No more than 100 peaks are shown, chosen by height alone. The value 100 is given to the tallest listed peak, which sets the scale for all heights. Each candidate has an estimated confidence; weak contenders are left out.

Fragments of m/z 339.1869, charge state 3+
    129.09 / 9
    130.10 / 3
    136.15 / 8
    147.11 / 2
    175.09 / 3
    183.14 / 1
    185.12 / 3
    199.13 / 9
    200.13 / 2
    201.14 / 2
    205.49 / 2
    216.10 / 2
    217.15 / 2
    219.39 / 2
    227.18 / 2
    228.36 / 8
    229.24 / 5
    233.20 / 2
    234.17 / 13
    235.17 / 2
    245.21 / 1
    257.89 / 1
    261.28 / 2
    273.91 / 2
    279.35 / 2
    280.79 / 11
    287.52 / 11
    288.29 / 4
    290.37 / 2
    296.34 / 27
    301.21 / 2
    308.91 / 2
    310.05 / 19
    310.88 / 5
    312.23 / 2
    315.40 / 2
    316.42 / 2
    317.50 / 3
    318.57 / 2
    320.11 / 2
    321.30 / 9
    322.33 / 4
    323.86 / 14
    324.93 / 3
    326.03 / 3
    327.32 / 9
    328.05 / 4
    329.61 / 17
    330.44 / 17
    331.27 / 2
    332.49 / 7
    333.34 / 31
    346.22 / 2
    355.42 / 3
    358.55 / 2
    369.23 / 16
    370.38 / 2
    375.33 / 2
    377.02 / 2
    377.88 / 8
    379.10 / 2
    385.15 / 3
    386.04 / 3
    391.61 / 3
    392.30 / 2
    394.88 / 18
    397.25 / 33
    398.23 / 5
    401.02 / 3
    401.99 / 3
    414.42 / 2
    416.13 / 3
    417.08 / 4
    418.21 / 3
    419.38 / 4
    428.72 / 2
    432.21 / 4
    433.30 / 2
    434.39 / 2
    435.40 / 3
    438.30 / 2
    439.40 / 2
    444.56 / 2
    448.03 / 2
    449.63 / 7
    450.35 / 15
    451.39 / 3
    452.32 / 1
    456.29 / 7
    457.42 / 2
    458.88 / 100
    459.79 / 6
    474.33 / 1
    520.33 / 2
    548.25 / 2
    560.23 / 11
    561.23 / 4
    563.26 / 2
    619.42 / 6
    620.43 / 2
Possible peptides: {"VKVEYYSK": "confident"}
Molecular formula: C48H74N10O14 | Theoretical neutral mass: 1014.5386 Da | Intensity explained: 47% | Backbone bonds with an ion: 6 of 7 | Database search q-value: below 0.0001 | Measured neutral mass: 1014.539 Da | Order not shown by the fragments: S7-K8
Peaks accounted for:
234.17 y2
397.25 y3
199.13 y3++
560.23 y4
280.79 y4++
394.88 y6++
458.88 y7++
327.32 b3
456.29 b4
619.42 b5
310.05 b5++
129.09 y1-H2O
333.34 p-H2O+++
136.15 imm. Y
398.23 y3 iso1
457.42 b4 iso1
561.23 y4 iso1
620.43 b5 iso1

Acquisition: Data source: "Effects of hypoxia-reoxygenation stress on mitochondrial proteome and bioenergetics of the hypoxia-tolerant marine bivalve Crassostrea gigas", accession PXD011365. The sample material stems from Magallana gigas. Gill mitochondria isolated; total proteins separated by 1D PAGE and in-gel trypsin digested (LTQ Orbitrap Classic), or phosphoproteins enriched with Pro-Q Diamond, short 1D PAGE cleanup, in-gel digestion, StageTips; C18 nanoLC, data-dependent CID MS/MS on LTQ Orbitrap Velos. Recorded for this sample: material: gill mitochondria; extract: phosphoprotein-enriched mitochondrial proteins. Proteolysis was carried out with trypsin. Fragments were measured at unit resolution, so match them within 0.5 m/z.